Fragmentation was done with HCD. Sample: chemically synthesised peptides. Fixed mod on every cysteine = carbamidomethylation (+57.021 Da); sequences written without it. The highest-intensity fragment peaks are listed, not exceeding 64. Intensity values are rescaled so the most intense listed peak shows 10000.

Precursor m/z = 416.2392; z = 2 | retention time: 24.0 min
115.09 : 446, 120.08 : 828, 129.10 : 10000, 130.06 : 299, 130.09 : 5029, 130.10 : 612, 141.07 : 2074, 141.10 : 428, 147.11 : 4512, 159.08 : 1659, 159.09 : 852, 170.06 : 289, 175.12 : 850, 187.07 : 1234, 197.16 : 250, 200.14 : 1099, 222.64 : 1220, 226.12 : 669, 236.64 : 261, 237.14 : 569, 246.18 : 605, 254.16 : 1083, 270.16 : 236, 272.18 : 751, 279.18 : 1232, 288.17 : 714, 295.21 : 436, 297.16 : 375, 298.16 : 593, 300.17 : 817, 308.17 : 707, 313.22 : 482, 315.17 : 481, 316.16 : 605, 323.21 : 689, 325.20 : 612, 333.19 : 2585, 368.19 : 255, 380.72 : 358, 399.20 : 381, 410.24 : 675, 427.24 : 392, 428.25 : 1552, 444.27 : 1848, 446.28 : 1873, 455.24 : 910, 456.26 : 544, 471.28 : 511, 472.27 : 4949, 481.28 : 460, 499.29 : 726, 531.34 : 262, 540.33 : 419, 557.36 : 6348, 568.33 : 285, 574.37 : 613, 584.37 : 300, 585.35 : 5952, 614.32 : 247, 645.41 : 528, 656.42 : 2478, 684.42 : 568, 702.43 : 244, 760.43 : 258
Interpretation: ADAKLWK [99%]
Elemental formula: C39H62N10O10; Calculated mass: 830.4650 Da; Precursor mass error: -1.4 ppm; Explained intensity: 46%; Bonds covered: 6 of 6; Observed mass: 830.464 Da; Residues whose order the peaks leave open: none
Fragment annotation: 147.11 y1 | 333.19 y2 | 446.28 y3 | 574.37 y4 | 645.41 y5 | 323.21 y5++ | 760.43 y6 | 380.72 y6++ | 187.07 b2 | 499.29 b5 | 129.10 y1-H2O | 130.09 y1-NH3 | 316.16 y2-NH3 | 279.18 y4-NH3++ | 368.19 b4-H2O | 481.28 b5-H2O | 159.08 a2 | 313.22 internal AKL | 315.17 internal DAK | 428.25 internal DAKL | 159.09 imm. W | 130.10 y1-H2O 13C